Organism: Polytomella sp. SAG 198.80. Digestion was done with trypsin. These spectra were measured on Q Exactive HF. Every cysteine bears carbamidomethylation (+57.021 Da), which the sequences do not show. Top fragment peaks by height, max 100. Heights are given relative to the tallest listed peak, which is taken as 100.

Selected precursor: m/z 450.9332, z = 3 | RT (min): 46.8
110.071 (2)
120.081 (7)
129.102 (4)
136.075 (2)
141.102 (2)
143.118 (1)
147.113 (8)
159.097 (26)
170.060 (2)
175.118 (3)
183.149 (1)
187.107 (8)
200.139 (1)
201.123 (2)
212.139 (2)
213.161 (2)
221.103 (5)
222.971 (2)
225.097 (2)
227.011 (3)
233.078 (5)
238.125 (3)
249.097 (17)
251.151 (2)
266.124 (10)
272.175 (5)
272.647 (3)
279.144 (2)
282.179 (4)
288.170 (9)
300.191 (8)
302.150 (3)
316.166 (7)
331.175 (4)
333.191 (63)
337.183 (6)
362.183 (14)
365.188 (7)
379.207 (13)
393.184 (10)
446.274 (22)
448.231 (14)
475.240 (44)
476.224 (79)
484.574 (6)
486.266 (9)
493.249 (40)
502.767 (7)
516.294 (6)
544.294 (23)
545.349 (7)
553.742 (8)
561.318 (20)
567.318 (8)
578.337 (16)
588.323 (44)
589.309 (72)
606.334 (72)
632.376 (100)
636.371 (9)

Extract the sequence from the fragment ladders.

From precursor m/z 450.9332 and charge 3+, the neutral mass comes to 1349.778 Da.

y ladder as read from the C-terminus, with water plus a proton (19.018) as the base:
y1 147.113: +128.095 = K
y2 333.191: +186.078 = W
y3 446.274: +113.083 = L/I
y4 545.349: +99.075 = V
y5 632.376: +87.027 = S
Going from the last y ion to the whole peptide (MH+): 718.41 = a gap that this step does not resolve

b ladder (N-terminus first), start = proton (1.007):
b2 266.124: +265.117 = a gap, perhaps H + Q
b3 379.207: +113.083 = L/I
b4 493.249: +114.042 = N
b5 606.334: +113.085 = L/I

Across the two ladders, b 606.334 to the complement of y 632.376: 113.08 = L/I

So far the sequence reads (265.117 Da)LNLLSVLWK, with masses in place of the unread parts. I and L are not distinguished.

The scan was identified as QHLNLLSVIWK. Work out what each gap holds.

265.117 = QH (calculated 265.117)
The peptide's calculated mass is 1349.782 Da.

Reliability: 99%
Annotation: 110.071 (immonium H) | 129.102 (y1-H2O) | 147.113 (y1) | 187.107 (int(SV)) | 201.123 (int(LS)) | 213.161 (int(VI)) | 238.125 (b4-H2O++) | 249.097 (b2-NH3) | 251.151 (int(HL)) | 266.124 (b2) | 282.179 (int(LSV-H2O)) | 300.191 (int(LSV)) | 316.166 (y2-NH3) | 333.191 (y2) | 362.183 (b3-NH3) | 379.207 (b3) | 446.274 (y3) | 475.240 (b4-H2O) | 476.224 (b4-NH3) | 486.266 (int(SVIW)) | 493.249 (b4) | 545.349 (y4) | 578.337 (a5) | 588.323 (b5-H2O) | 589.309 (b5-NH3) | 606.334 (b5) | 632.376 (y5)